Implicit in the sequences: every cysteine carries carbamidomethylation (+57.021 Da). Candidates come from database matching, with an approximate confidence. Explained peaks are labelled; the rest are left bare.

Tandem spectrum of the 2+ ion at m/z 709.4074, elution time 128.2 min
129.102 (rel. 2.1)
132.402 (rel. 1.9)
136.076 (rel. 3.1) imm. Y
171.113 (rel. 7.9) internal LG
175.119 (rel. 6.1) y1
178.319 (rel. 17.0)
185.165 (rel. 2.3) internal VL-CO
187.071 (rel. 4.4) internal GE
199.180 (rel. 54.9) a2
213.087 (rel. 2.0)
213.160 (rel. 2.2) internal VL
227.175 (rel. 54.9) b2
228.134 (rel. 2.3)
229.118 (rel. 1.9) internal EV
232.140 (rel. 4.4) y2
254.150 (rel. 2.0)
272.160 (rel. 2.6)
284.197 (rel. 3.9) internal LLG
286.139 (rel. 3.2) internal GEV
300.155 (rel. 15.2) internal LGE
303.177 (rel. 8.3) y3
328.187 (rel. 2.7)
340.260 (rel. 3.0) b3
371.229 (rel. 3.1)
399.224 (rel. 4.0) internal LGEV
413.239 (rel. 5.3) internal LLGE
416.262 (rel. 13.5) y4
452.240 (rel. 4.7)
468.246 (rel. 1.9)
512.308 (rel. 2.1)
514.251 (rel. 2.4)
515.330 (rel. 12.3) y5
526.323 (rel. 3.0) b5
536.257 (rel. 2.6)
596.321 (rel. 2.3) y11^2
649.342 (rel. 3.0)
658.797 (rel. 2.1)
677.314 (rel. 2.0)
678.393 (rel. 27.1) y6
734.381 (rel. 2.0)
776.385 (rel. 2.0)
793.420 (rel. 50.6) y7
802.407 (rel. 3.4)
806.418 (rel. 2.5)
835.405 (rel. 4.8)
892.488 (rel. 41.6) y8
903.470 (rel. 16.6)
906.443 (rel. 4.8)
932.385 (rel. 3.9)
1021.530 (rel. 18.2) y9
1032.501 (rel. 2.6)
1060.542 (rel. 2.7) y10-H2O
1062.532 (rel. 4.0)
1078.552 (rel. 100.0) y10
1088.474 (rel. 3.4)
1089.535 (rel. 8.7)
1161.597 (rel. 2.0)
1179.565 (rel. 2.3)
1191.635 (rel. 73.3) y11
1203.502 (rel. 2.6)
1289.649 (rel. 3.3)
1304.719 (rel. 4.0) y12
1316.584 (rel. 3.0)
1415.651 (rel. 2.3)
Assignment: LLLGEVDYVLAGR [very high]
PTMs: none
Matched intensity: 80%
Backbone bonds with an ion: 12 of 12
Apparently also in the isolation window: GHQVNIGEAVGVIAAQSIGEPGTQLTMR, charge 4, m/z 709.12; its peaks: b5 = 536.257, b6 = 649.342, y7 = 806.418, b8 = 835.405, y8 = 903.470, b9 = 906.443, b11 = 1062.532, y10 = 1089.535, b12 = 1161.597, y12 = 1289.649

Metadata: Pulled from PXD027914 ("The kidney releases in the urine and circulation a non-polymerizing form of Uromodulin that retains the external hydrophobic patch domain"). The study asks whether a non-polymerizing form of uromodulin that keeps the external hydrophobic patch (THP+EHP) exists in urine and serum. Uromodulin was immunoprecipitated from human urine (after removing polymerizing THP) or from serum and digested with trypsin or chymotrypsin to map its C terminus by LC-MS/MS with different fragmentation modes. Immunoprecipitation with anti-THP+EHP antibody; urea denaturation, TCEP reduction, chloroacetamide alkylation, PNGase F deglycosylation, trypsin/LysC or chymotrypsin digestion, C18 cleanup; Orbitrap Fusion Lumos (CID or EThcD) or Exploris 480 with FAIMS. Recorded for this sample: organism: Homo sapiens; method: Orbitrap Fusion Lumos, trypsin digest, EThcD. The peptides come from proteins digested with trypsin. Fragmentation was done with HCD.